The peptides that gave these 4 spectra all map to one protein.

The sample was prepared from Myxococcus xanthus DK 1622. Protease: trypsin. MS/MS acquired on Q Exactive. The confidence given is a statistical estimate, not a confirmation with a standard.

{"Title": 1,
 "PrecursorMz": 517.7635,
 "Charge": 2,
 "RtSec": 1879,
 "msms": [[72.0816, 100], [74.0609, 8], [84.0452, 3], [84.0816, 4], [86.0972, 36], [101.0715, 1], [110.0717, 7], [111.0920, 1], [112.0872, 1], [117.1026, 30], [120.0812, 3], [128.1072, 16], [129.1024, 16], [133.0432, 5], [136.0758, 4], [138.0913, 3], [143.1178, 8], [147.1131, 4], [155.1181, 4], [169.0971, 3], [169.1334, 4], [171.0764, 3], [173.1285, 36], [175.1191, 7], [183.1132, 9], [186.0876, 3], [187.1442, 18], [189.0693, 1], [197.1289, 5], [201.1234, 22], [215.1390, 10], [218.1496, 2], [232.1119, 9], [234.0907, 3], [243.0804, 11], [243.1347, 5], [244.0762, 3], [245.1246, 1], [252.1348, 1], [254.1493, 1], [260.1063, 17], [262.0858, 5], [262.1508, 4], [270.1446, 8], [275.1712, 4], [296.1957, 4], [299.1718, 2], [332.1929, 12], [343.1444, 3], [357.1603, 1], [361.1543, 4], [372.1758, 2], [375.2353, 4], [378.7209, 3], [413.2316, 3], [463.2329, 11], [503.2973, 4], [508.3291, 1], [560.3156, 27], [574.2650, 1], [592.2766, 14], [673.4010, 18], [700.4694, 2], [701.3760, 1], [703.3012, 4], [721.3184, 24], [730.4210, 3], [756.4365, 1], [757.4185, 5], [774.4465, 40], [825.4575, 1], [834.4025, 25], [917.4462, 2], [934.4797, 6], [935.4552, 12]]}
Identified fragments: y1 +K (147.1131), y2 +A (218.1496), y3 +G (275.1712), y4 +G (332.1929), y5 +M (463.2329), y6 +E (592.2766), y7 +E (721.3184), y8 +L (834.4025), y9 +T (935.4552), b2 +VT (201.1234), y1-H2O (129.1024), y6-H2O (574.2650), y7-H2O (703.3012), y9-H2O (917.4462), b2-H2O (183.1132), b3-H2O (296.1957), a2 (173.1285), int(GGA) (186.0876), int(TL-CO) (187.1442), int(MG) (189.0693), int(TL-H2O) (197.1289), int(TL) (215.1390), int(LE) (243.1347), int(LEE) (372.1758), immonium V (72.0816), immonium T (74.0609), immonium E-H2O (84.0452), immonium K-NH3 (84.0816), immonium L/I (86.0972)
Putative peptide: VTLEEMGGAK (0.99)

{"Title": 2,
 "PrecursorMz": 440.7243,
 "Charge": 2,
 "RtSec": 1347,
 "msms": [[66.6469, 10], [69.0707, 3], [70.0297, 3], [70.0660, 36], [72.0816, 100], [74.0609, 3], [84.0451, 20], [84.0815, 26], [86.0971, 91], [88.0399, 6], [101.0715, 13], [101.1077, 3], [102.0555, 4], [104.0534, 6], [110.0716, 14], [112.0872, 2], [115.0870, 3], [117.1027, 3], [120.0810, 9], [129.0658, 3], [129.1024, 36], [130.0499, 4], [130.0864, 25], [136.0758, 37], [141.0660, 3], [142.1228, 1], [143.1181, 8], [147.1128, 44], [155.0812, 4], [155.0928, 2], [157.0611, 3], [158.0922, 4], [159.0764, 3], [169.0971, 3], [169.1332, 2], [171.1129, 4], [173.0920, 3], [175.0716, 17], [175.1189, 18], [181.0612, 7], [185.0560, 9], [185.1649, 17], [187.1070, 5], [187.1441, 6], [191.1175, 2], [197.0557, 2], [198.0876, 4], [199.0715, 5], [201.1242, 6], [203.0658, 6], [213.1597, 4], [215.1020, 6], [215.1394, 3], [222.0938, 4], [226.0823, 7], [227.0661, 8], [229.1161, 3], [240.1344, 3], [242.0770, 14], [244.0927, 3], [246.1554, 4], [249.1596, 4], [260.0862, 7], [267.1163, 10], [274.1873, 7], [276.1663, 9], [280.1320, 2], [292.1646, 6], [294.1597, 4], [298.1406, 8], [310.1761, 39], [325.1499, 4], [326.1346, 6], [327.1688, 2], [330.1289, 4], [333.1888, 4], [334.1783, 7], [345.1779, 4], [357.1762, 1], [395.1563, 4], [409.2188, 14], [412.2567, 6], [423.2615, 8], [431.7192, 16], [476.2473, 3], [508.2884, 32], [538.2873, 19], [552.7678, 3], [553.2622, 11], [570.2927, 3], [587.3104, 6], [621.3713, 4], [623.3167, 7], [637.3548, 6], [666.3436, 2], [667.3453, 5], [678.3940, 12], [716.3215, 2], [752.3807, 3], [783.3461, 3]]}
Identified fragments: y1 +K (147.1128), y2 +Y (310.1761), y3 +I (423.2615), y4 +D (538.2873), y5 +V (637.3548), y6 +D (752.3807), b2 +QD (244.0927), y1-H2O (129.1024), y1-NH3 (130.0864), y2-H2O (292.1646), b2-H2O (226.0823), b2-NH3 (227.0661), b3-H2O (325.1499), b3-NH3 (326.1346), b5-H2O (553.2622), b6-H2O (716.3215), a1 (101.0715), p-H2O++ (431.7192), int(DV-CO) (187.1070), int(DI-CO) (201.1242), int(DV) (215.1020), int(DI) (229.1161), int(DVD) (330.1289), immonium V (72.0816), immonium Q-NH3 (84.0451), immonium K-NH3 (84.0815), immonium L/I (86.0971), immonium D (88.0399), immonium K (101.1077), immonium Y (136.0758)
Putative peptide: QDVDIYK (0.99)

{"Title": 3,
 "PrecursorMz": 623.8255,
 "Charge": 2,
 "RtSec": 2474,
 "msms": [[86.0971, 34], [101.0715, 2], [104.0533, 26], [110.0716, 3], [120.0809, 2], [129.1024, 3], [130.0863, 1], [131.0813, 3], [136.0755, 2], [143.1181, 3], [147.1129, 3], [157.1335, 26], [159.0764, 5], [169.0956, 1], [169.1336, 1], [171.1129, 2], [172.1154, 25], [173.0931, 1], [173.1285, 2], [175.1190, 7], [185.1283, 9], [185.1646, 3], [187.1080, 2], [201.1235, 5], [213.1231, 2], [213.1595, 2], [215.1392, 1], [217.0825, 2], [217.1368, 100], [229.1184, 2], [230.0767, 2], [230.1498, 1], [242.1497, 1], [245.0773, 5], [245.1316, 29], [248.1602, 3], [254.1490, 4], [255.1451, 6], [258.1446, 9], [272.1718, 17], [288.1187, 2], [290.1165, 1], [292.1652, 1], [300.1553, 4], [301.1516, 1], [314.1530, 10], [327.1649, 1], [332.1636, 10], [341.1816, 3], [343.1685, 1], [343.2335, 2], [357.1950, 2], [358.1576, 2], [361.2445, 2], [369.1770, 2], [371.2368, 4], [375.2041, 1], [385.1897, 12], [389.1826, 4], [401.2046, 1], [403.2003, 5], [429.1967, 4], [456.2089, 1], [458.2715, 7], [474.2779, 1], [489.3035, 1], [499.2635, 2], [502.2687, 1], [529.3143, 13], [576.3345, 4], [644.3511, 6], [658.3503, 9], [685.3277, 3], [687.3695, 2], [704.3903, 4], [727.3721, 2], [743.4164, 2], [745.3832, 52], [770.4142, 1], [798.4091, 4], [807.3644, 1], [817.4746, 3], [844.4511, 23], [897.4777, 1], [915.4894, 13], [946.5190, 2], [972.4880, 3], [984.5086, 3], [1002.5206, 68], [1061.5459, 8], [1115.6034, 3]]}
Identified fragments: y1 +R (175.1190), y2 +P (272.1718), y3 +V (371.2368), y4 +S (458.2715), y5 +A (529.3143), y6 +E (658.3503), y7 +S (745.3832), y8 +V (844.4511), y9 +A (915.4894), y10 +S (1002.5206), y11 +I (1115.6034), b2 +MI (245.1316), b3 +S (332.1636), b4 +A (403.2003), b5 +V (502.2687), y2-NH3 (255.1451), y7-H2O (727.3721), y9-H2O (897.4777), y10-H2O (984.5086), b3-H2O (314.1530), b4-H2O (385.1897), a2 (217.1368), a4 (375.2041), int(SA-CO) (131.0813), int(AV-CO) (143.1181), int(SA) (159.0764), int(VS-H2O) (169.0956), int(AV) (171.1129), int(IS-CO) (173.1285), int(VS) (187.1080), int(IS) (201.1235), int(SE) (217.0825), int(SAV) (258.1446), int(SEA) (288.1187), immonium L/I (86.0971), immonium M (104.0533)
Putative peptide: MISAVSEASVPR (0.99)
Probably co-isolated: AIDEIQSQLTK [z=2] - y1 (147.1129), b2 (185.1283), y2 (248.1602), b3 (300.1553), y3 (361.2445), b4 (429.1967), y4 (489.3035), y5 (576.3345), y6 (704.3903), y7 (817.4746), y8 (946.5190), y9 (1061.5459)

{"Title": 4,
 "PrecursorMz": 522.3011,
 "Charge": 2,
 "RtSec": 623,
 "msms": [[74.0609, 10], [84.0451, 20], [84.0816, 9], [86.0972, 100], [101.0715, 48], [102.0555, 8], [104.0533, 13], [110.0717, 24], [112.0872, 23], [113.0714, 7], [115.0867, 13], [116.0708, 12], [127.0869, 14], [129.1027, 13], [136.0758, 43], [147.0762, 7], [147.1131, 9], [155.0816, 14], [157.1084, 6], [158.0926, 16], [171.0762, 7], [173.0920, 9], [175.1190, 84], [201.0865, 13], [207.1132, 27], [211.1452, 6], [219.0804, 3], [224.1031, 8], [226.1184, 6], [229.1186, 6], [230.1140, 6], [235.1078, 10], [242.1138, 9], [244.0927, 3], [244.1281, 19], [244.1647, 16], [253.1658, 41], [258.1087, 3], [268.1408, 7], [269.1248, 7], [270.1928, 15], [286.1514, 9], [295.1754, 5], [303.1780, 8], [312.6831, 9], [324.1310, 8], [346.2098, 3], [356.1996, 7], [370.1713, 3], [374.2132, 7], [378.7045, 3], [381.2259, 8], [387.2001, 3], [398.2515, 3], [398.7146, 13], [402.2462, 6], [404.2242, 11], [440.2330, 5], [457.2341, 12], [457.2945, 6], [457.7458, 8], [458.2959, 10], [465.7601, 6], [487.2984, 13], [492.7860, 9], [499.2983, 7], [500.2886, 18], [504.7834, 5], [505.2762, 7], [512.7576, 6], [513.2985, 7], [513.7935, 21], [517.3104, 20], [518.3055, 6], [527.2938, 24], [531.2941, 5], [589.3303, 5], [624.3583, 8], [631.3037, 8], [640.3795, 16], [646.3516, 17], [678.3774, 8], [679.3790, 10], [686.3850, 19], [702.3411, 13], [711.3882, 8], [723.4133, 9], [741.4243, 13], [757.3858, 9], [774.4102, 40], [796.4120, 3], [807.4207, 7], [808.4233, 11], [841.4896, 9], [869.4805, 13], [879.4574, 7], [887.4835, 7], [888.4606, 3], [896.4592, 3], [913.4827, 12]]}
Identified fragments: y1 +R (175.1190), y2 +Q (303.1780), y3 +T (404.2242), y4 +L (517.3104), y5 +E (646.3516), y6 +Q (774.4102), y7++ +R (465.7601), b2 +LR (270.1928), b3 +Q (398.2515), b4 +E (527.2938), b5 +L (640.3795), b6 +T (741.4243), b7 +Q (869.4805), y1-H2O (157.1084), y1-NH3 (158.0926), y2-NH3 (286.1514), y3-NH3 (387.2001), y4-H2O (499.2983), y6-NH3 (757.3858), y6-H2O++ (378.7045), y7-NH3 (913.4827), b2-NH3 (253.1658), b3-NH3 (381.2259), b6-H2O (723.4133), a7 (841.4896), p-H2O++ (513.2985), p-NH3++ (513.7935), int(TQ) (230.1140), int(QE) (258.1087), immonium T (74.0609), immonium E-H2O (84.0451), immonium L/I (86.0972), immonium Q (101.0715), immonium E (102.0555), immonium R-NH3 (112.0872)
Putative peptide: LRQELTQR (0.99)
Probably co-isolated: EAMSHIQAR [z=2] - b2 (201.0865), y3 (374.2132), y4 (487.2984), y5 (624.3583), y6 (711.3882)

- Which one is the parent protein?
  Carboxyl transferase domain protein (MXAN_3759, Q1D5Y2).

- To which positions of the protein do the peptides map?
  VTLEEMGGAK (205-214), MISAVSEASVPR (380-391), QDVDIYK (463-469), LRQELTQR (485-492).

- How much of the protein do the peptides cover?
  The covered part amounts to 37 of 513 residues (7%).